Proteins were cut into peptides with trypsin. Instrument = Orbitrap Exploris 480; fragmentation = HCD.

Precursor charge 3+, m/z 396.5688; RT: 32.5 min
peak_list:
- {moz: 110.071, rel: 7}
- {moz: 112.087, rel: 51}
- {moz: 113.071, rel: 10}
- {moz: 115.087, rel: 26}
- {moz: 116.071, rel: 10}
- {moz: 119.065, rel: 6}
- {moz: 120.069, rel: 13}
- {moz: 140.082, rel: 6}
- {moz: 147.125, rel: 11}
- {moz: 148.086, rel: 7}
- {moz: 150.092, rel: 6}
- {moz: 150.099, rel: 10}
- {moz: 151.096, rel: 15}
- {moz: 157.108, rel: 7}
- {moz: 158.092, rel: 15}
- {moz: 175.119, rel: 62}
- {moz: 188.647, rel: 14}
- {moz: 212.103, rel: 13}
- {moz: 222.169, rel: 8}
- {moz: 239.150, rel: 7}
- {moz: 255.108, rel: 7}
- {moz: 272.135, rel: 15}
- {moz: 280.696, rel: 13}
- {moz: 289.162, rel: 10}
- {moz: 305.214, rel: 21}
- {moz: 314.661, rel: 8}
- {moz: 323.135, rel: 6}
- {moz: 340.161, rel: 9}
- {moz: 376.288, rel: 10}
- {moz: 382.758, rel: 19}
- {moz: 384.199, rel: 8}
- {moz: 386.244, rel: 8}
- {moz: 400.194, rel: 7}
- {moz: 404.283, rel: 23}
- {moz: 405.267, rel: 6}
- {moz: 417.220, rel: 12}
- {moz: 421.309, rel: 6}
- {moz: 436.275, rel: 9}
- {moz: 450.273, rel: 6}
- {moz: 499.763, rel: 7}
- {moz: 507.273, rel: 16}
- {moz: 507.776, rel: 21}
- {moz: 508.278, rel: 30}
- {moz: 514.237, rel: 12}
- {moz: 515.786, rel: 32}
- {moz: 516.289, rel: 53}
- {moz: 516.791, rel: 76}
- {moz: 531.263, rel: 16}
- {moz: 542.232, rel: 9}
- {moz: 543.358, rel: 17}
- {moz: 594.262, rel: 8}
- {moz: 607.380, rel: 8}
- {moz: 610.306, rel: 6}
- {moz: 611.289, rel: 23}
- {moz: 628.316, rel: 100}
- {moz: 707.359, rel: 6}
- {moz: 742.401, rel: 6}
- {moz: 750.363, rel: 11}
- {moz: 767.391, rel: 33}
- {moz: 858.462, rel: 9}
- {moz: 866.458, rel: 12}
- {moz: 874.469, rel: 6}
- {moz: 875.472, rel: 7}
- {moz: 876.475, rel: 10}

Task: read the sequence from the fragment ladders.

Precursor at m/z 396.5688 and 3+, hence neutral mass 1186.685 Da.

y ions in order from the C-terminus, measured from water plus a proton (19.018):
y1 175.119: +156.101 = R
y2 289.162: +114.043 = N
y3 417.220: +128.058 = Q
y4 531.263: +114.043 = N
y5 628.316: +97.053 = P
From the last y ion to the whole peptide (MH+): 559.38 = possibly R + V, after taking off the terminal +304.21

Result: {559.38}PNQNR, incomplete where a mass is shown.

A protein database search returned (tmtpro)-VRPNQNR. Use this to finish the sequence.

559.38 Da is (tmtpro)-VR, whose residues add up to 559.377.
The peptide's calculated mass is 1186.686 Da.

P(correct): 99%
Matched peaks: 175.12 -> y1 | 289.16 -> y2 | 417.22 -> y3 | 531.26 -> y4 | 628.32 -> y5 | 314.66 -> y5++ | 404.28 -> b1 | 280.70 -> b2++ | 386.24 -> b4++ | 450.27 -> b5++ | 157.11 -> y1-H2O | 158.09 -> y1-NH3 | 272.14 -> y2-NH3 | 400.19 -> y3-NH3 | 514.24 -> y4-NH3 | 611.29 -> y5-NH3 | 767.39 -> y6-NH3 | 384.20 -> y6-NH3++ | 543.36 -> b2-NH3 | 376.29 -> a1 | 340.16 -> internal-PNQ | 112.09 -> immonium R-NH3 | 305.21 -> cleaved tag